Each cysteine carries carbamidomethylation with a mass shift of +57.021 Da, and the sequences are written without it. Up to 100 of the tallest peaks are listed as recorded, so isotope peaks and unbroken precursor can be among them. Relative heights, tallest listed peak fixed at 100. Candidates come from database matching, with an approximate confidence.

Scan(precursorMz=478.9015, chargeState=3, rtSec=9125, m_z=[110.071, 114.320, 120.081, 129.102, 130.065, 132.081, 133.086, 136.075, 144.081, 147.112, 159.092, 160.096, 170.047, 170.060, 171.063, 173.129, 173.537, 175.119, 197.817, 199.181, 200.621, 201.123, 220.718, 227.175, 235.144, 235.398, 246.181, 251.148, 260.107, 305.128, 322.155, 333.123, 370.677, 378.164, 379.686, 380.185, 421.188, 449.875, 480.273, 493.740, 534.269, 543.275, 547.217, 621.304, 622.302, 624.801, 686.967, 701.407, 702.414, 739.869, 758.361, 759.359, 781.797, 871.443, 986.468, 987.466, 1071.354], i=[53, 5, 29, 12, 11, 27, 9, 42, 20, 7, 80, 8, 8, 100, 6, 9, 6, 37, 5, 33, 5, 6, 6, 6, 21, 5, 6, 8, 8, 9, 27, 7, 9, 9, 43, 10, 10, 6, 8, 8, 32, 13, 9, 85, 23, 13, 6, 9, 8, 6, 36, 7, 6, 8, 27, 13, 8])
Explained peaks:
621.30	y_5
159.09	immonium W
110.07	immonium H
379.69	y_6++
136.08	immonium Y
175.12	y_1
758.36	y_6
534.27	y_4
986.47	y_8
322.16	a_2
622.30	y_5 M+1
624.80	y_10++
987.47	y_8 M+1
543.28	y_9++
380.19	y_6++ M+1
421.19	y_3
370.68	y_6-H2O++
378.16	internal-YVN(deam)
173.13	internal-SL-CO
547.22	b_4-NH3
251.15	internal-LH
160.10	immonium W M+1
871.44	y_7
493.74	y_8++
759.36	y_6 M+1
201.12	internal-SL
Candidates:
- WYVN(deam)LHSLMDR (0.99)
Explained intensity: 60%
Cleavages seen: 9 of 10
From protein: Endonuclease domain-containing 1 protein (ENDOD1, O94919)
Protein positions: 174-184
Observed mass: 1433.683 Da

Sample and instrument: The origin of the sample is Homo sapiens. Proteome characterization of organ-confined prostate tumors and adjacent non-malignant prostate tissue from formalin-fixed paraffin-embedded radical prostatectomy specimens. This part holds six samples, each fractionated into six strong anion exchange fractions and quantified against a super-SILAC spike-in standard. Proteolytic enzyme: trypsin. Fragmentation = HCD.